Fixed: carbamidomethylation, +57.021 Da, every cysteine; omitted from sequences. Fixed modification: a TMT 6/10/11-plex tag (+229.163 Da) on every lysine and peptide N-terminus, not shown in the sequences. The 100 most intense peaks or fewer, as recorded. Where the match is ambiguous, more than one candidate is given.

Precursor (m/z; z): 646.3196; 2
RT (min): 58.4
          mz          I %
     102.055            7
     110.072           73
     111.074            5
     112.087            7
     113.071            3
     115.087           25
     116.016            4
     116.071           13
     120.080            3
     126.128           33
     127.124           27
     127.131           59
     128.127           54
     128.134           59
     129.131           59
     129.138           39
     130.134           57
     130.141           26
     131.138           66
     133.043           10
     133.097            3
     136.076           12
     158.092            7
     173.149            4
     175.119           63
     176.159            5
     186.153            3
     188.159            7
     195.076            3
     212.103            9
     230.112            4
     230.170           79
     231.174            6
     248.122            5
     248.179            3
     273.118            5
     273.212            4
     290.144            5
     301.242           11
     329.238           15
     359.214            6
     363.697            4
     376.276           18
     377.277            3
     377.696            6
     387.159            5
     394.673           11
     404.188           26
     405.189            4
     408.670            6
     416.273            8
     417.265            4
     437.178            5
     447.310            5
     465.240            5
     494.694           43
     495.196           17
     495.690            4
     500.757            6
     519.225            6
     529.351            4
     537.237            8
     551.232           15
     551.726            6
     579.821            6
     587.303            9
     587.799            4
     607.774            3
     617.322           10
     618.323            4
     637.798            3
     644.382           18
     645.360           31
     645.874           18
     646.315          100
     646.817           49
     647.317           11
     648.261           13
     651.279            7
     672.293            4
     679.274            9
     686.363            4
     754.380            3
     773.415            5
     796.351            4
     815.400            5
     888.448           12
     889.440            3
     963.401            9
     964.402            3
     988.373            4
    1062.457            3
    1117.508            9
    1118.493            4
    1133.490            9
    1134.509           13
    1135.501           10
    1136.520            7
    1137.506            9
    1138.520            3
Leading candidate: VSLDEDNDR (high)
PTMs: only the fixed ones
Theoretical neutral mass: 1290.6255 Da
Precursor mass error: -0.6 ppm
Order not fixed by the main ion series: none
Peak labels:
  646.315 precursor²⁺
  230.170 tag ion
  131.138 reporter ion
  175.119 y(1)
  129.131 reporter ion
  128.134 reporter ion
  127.131 reporter ion
  130.134 reporter ion
  128.127 reporter ion
  646.817 precursor²⁺ iso1
  129.138 reporter ion
  126.128 reporter ion
  127.124 reporter ion
  130.141 reporter ion
  404.188 y(3)
  644.382 b(4)
  329.238 b(1)
  648.261 y(5)
  888.448 b(6)
  647.317 precursor²⁺ iso2
  301.242 a(1)
  963.401 y(8)
  1117.508 b(8)
  416.273 b(2)
  158.092 y(1)-NH3
  102.055 immonium E
  112.087 immonium R-NH3
  519.225 y(4)
  231.174 tag ion iso1
  387.159 y(3)-NH3
  290.144 y(2)
  273.118 y(2)-NH3
  773.415 b(5)
  529.351 b(3)
  405.189 y(3) iso1
  637.798 precursor-NH3²⁺
  964.402 y(8) iso1

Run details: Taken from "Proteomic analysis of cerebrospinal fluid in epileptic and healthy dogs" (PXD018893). The sample was taken from Canis lupus familiaris. Experimental condition: material: cerebrospinal fluid. Digestion was done with trypsin. MS/MS acquired on Q Exactive Plus.